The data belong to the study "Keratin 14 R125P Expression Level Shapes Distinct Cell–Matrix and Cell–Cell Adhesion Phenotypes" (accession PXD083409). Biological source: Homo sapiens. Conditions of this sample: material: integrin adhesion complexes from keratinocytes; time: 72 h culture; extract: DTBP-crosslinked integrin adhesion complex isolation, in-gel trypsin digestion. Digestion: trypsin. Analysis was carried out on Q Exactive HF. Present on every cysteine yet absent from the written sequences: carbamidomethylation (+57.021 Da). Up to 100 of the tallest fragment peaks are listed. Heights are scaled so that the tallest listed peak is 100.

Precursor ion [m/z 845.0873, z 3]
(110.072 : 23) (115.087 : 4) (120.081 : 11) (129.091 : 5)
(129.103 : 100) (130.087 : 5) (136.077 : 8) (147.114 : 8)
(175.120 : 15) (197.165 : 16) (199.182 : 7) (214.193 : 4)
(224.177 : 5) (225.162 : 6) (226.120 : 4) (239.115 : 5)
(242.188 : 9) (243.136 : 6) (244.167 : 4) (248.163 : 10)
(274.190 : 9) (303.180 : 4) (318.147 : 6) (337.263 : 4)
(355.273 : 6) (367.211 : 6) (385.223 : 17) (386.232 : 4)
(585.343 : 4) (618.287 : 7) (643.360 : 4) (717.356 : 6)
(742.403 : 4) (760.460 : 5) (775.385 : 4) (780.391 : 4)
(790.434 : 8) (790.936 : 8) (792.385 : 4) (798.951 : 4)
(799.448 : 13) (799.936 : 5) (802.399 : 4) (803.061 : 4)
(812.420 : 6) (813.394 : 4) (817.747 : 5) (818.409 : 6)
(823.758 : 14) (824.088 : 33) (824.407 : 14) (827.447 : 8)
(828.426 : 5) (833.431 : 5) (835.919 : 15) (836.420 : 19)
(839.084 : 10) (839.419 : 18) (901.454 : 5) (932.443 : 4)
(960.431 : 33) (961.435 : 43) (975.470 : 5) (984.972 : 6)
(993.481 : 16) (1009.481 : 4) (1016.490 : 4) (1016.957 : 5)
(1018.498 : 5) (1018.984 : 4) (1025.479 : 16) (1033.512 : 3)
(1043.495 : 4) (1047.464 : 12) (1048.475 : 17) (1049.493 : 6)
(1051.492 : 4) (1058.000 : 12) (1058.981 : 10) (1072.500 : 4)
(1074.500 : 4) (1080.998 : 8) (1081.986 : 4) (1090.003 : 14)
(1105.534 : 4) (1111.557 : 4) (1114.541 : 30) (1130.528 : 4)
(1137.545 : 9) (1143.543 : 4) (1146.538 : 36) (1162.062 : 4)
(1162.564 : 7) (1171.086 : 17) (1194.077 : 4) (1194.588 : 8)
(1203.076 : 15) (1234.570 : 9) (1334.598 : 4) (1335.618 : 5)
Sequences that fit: {"KLLEGEESRLESGMQNM[+15.9949]SIHTK": "70%", "KLLEGEESRLESGM[+15.9949]QNMSIHTK": "25%"}
Same sequence; the site is what is uncertain.
Neutral mass: 2532.240 Da
Fragment ions (top candidate): 147.114 [y1]; 248.163 [y2]; 385.223 [y3]; 585.343 [y5]; 1105.534 [y9]; 824.407 [y14²⁺]; 932.443 [y16²⁺]; 1025.479 [y18²⁺]; 1090.003 [y19²⁺]; 1146.538 [y20²⁺]; 1203.076 [y21²⁺]; 242.188 [b2]; 355.273 [b3]; 780.391 [b14²⁺]; 901.454 [b16²⁺]; 1143.543 [b20²⁺]; 1194.077 [b21²⁺]; 129.103 [y1-H2O]; 130.087 [y1-NH3]; 367.211 [y3-H2O]; 993.481 [y18-CH4SO²⁺]; 1016.957 [y18-NH3²⁺]; 1058.000 [y19-CH4SO²⁺]; 1080.998 [y19-H2O²⁺]; 1114.541 [y20-CH4SO²⁺]; 1137.545 [y20-H2O²⁺]; 1171.086 [y21-CH4SO²⁺]; 1194.588 [y21-NH3²⁺]; 224.177 [b2-H2O]; 225.162 [b2-NH3]; 337.263 [b3-H2O]; 835.919 [b15-NH3²⁺]; 1009.481 [b18-H2O²⁺]; 214.193 [a2]; 823.758 [parent-CH4SO³⁺]; 839.084 [parent-H2O³⁺]; 839.419 [parent-NH3³⁺]; 110.072 [imm(H)]; 824.088 [parent-CH4SO³⁺ isotope]; 836.420 [b15-NH3²⁺ isotope]